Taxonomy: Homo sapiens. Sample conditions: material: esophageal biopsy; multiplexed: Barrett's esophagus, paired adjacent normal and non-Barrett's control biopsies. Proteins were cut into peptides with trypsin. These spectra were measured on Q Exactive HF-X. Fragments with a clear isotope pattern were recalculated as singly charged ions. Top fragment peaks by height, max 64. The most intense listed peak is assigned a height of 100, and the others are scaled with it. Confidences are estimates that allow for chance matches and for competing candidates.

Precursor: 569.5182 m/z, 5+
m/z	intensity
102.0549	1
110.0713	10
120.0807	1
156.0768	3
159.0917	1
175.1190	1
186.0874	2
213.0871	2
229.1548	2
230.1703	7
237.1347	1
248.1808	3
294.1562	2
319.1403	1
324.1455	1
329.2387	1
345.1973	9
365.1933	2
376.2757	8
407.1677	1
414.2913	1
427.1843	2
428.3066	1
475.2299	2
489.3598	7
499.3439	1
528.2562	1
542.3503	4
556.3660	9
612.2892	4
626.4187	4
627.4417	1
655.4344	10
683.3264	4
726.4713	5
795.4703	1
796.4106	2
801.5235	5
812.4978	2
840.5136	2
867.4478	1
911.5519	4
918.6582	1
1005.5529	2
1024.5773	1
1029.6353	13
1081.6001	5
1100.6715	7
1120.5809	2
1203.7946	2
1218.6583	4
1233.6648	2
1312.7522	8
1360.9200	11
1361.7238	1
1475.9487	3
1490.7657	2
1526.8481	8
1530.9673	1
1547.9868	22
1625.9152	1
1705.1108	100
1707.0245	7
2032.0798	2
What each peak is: y1 at 376.2757; y2 at 489.3598; y3 at 626.4187; y4 at 812.4978; y6 at 1024.5773; y7 at 1081.6001; y8 at 1218.6583; b3 at 801.5235; b5 at 1029.6353; b6 at 1100.6715; b8 at 1312.7522; b10 at 1526.8481; b11 at 1625.9152; b15 at 2032.0798; y4-NH3 at 795.4703; internal VHG at 294.1562; internal HGPD at 407.1677; internal PDVD at 427.1843; imm. H at 110.0713; imm. W at 159.0917; tag ion at 230.1703
ID: [+229.1629]-K[+229.1629]VDIDAPDVDVHGPDWHLK[+229.1629]
Estimated probability: 99%
Also possible: n/a
Mods: a TMT 6/10/11-plex tag on the N-terminus, a TMT 6/10/11-plex tag on K1 and a TMT 6/10/11-plex tag on K19
Formula: C121[13C]12H206N29[15N]3O36
Theoretical neutral mass: 2842.5586 Da
Precursor mass error: -1.4 ppm
Cleavages seen: 12 of 18
Protein: Neuroblast differentiation-associated protein AHNAK (AHNAK, Q09666)
Species: Homo sapiens
Precursor neutral mass: 2842.555 Da
Specificity: one end was not made by the enzyme
Order taken from the database: K1-D3, I4-D5, P7-D8, V9-D10, P14-D15